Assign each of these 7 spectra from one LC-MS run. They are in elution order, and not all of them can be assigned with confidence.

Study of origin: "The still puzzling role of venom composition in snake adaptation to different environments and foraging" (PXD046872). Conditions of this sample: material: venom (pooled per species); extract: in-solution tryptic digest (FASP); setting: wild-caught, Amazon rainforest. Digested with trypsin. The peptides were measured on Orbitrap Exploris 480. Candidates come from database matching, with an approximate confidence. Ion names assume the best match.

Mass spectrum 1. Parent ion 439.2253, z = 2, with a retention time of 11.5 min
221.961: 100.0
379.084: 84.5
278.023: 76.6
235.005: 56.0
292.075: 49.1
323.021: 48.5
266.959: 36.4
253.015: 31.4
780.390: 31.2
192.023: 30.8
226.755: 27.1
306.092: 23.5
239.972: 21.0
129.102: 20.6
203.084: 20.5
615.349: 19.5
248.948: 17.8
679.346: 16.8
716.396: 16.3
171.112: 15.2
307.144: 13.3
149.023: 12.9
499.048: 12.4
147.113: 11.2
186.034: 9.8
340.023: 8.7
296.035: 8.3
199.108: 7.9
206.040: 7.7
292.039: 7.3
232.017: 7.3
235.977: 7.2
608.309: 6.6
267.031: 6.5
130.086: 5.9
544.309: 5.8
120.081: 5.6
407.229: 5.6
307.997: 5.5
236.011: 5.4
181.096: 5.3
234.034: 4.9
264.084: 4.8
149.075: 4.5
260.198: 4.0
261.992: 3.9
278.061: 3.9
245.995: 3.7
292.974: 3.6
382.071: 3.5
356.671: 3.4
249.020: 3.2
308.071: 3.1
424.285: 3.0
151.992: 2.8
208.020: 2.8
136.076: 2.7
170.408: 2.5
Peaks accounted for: y(1) +K (147.11); y(2) +L (260.20); y(3) +M(+15.99) (407.23); y(5) +SN (608.31); y(6) +A (679.35); y(7) +T (780.39); b(2) +PT (199.11); y(1)-H2O (129.10); y(1)-NH3 (130.09); y(5)-CH4SO (544.31); y(6)-CH4SO (615.35); y(7)-CH4SO (716.40); b(2)-H2O (181.10); a(2) (171.11)
Peptide call: PTASNM(+15.99)LK (0.90)

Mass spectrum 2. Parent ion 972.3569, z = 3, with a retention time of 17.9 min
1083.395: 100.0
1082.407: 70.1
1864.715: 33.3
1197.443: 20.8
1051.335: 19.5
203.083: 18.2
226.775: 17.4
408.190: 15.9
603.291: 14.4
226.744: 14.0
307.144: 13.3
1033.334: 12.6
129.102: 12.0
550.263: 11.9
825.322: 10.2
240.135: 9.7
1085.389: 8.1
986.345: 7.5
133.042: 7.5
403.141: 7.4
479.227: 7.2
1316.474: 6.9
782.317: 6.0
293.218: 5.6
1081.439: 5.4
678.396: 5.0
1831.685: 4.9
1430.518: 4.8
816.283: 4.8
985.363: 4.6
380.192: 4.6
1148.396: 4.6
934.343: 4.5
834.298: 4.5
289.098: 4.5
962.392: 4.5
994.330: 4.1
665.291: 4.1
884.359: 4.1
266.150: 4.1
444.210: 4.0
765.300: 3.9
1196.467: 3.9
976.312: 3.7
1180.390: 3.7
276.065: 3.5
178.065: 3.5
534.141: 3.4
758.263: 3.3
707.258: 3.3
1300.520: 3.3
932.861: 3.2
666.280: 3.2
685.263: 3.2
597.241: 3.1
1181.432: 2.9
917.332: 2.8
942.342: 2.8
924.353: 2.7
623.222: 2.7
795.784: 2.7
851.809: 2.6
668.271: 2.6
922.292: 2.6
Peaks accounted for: y(2) +C(+57.02)K (307.14); y(3) +T (408.19); y(4) +A (479.23); y(5) +A (550.26); y(6) +D (665.29); y(7) +C(+57.02) (825.32); y(8) +C(+57.02) (985.36); y(9) +P (1082.41); y(10) +N(+0.98) (1197.44); y(16) (1864.72); y(16)++ (932.86); b(4) (444.21); b(7) +DC(+57.02)D (834.30); b(8) +C(+57.02) (994.33); b(9) +G (1051.34); b(10) +P (1148.40); b(11)++ +P (623.22); b(12) +A (1316.47); b(13) +N (1430.52); b(14)++ +C(+57.02) (795.78); b(16)++ +QN(+0.98) (917.33); y(1)-H2O (129.10); y(10)-NH3 (1180.39); y(16)-NH3++ (924.35); b(2)-H2O (240.14); b(7)-H2O (816.28); b(8)-H2O (976.31); b(9)-H2O (1033.33); b(13)-NH3++ (707.26); internal-PPA (266.15); internal-DC(+57.02) (276.07); internal-C(+57.02)Q (289.10); internal-PPAN (380.19); internal-NC(+57.02)Q (403.14); imm. C(cam) (133.04)
Peptide call: EKGEDC(+57.02)DC(+57.02)GPPANC(+57.02)QN(+0.98)PC(+57.02)C(+57.02)DAATC(+57.02)K (0.80); EKGEDC(+57.02)DC(+57.02)GPPANC(+57.02)QNPC(+57.02)C(+57.02)DAATC(+57.02)K picked at isotope +1 (0.05)
A deamidated peptide is hard to tell from a heavier isotope of the unmodified one.

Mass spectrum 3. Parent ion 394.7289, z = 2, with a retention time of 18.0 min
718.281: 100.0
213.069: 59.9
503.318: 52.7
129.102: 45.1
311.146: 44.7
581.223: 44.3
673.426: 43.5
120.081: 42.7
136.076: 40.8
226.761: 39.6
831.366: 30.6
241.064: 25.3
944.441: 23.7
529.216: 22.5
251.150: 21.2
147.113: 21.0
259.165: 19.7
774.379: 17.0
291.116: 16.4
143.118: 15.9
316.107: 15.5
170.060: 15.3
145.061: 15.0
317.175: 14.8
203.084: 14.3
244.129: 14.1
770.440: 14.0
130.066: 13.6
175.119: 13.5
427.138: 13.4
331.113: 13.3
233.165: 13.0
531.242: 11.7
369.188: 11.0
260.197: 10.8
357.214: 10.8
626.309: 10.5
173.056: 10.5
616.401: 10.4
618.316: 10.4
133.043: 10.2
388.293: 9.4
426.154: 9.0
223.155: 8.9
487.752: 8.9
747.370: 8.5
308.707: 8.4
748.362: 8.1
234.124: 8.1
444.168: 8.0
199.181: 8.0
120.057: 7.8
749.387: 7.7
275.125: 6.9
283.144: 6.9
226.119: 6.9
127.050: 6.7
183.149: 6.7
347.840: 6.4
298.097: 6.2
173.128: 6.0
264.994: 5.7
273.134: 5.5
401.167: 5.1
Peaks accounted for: y(1) +K (147.11); y(2) +I (260.20); y(3) +K (388.29); y(4) +D (503.32); y(5) +L (616.40); y(5)++ (308.71); b(2) +GD (173.06); b(4) +LD (401.17); y(1)-H2O (129.10); y(6)-H2O++ (357.21); a(2) (145.06)
Peptide call: GDLDKIK (0.70)

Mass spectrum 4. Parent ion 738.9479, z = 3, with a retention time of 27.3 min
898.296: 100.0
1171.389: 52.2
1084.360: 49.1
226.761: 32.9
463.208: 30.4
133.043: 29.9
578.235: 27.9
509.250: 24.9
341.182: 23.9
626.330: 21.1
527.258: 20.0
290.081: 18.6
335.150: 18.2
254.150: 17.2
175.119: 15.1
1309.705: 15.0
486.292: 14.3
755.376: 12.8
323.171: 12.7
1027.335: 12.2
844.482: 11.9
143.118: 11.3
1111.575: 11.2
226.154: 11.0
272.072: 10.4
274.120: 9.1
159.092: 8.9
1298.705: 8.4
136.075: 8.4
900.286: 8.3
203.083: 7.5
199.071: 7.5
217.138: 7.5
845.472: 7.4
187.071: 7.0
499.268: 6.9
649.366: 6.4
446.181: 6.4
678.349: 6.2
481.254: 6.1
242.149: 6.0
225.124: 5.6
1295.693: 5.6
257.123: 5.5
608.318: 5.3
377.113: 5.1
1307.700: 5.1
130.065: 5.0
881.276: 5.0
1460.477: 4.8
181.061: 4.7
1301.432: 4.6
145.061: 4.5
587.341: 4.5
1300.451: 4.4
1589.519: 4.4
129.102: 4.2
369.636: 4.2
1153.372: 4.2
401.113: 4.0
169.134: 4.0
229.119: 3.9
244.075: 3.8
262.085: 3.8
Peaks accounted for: y(1) +R (175.12); y(2) +C(+57.02) (335.15); y(3) +Q (463.21); y(4) +D (578.24); y(5)++ +C(+57.02) (369.64); y(6) +C(+57.02) (898.30); y(7) +E (1027.34); y(8) +G (1084.36); y(9) +S (1171.39); y(10) +E (1300.45); y(11) +C(+57.02) (1460.48); y(12) +E (1589.52); y(3)-NH3 (446.18); y(6)-NH3 (881.28); y(9)-H2O (1153.37); internal-SG (145.06); internal-GE (187.07); internal-VE (229.12); internal-EC(+57.02)-CO (262.09); internal-EC(+57.02)-H2O (272.07); internal-SW (274.12); internal-EC(+57.02) (290.08); internal-C(+57.02)ES (377.11); imm. C(cam) (133.04); imm. W (159.09)
Peptide call: LHSWVEC(+57.02)ESGEC(+57.02)C(+57.02)DQC(+57.02)R picked at isotope +3 (0.99)

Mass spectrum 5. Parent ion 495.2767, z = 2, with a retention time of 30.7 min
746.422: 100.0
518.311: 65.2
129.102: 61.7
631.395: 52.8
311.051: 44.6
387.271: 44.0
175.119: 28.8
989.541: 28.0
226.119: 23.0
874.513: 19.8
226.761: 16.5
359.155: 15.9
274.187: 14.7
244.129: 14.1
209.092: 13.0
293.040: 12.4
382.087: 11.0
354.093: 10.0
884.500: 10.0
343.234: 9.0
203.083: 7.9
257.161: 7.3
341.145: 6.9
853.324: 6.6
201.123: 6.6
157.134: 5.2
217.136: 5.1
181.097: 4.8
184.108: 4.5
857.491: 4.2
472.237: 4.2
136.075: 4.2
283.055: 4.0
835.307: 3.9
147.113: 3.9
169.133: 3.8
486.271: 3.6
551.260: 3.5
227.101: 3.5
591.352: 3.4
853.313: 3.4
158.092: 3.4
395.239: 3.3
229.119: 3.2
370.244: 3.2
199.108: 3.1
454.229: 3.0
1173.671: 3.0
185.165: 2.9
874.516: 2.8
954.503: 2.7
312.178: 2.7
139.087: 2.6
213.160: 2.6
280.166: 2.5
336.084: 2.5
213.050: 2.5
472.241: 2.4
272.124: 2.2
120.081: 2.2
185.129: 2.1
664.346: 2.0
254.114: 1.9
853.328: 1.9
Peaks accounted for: y(1) +R (175.12); y(2) +V (274.19); y(3) +L (387.27); y(4) +M (518.31); y(5) +L (631.40); y(6) +D (746.42); y(7) +K (874.52); b(2) +DK (244.13); b(3) +D (359.16); b(4) +L (472.24); y(1)-NH3 (158.09); y(2)-NH3 (257.16); y(3)-NH3 (370.24); y(7)-NH3 (857.49); b(2)-H2O (226.12); b(2)-NH3 (227.10); b(3)-H2O (341.15); b(4)-H2O (454.23); p-H2O++ (486.27); p (989.54); internal-LV-CO (185.17); internal-DL-CO (201.12); internal-LV (213.16); internal-DL (229.12)
Peptide call: DKDLMLVR (0.99)

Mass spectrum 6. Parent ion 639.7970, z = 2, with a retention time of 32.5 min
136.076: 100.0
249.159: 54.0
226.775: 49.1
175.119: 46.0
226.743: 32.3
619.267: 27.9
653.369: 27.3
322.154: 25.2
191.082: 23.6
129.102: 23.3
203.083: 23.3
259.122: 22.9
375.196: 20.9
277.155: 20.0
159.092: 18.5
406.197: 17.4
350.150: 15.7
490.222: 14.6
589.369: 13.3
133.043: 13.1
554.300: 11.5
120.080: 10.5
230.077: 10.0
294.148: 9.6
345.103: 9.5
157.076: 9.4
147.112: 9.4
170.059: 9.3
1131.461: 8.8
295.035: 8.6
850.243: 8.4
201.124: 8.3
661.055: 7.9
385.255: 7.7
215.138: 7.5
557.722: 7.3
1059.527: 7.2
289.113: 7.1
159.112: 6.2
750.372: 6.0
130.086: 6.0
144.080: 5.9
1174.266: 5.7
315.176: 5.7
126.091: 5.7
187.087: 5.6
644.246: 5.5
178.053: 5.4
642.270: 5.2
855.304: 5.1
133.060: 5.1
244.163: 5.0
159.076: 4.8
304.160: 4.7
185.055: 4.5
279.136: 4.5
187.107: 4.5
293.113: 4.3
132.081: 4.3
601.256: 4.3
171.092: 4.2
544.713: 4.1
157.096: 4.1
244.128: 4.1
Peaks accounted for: y(2) +M(+15.99)L (279.14); y(6) (750.37); b(2) +ND (230.08); b(3) +D (345.10); b(6) +ALD (644.25); y(2)-CH4SO (215.14)
Peptide call: NDDALDKDLM(+15.99)L (0.55)

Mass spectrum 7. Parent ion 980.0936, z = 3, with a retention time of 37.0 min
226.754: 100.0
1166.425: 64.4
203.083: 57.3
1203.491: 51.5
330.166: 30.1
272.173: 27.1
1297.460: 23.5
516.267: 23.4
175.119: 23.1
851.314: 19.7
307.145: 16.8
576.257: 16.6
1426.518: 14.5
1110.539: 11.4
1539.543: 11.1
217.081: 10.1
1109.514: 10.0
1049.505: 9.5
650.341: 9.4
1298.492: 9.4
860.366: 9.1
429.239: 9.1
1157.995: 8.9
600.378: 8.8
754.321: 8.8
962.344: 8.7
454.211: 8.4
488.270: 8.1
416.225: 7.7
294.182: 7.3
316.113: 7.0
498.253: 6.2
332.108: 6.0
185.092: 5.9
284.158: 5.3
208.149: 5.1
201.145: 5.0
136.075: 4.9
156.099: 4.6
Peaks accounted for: y(1) +R (175.12); y(2) +P (272.17); y(4) +GS (416.23); y(5) +C(+57.02) (576.26); y(7) +C(+57.02)D (851.31); y(10) +GEE (1166.43); y(11) +M (1297.46); y(12) +E (1426.52); b(2) +TD (217.08); b(3) +I (330.17); b(4) +V (429.24); b(5) +S (516.27); y(8)-H2O (962.34); b(5)-H2O (498.25); a(5) (488.27); internal-SP (185.09); internal-GEE (316.11)
Peptide call: TDIVSP(+15.99)PVC(+57.02)GNELLEMGEEC(+57.02)DC(+57.02)GSPR picked at isotope +1 (0.35); TDIVSPP(+15.99)VC(+57.02)GNELLEMGEEC(+57.02)DC(+57.02)GSPR picked at isotope +1 (0.35); TDIVSPPVC(+57.02)GNELLEM(+15.99)GEEC(+57.02)DC(+57.02)GSPR picked at isotope +1 (0.15)
Localization is not certain.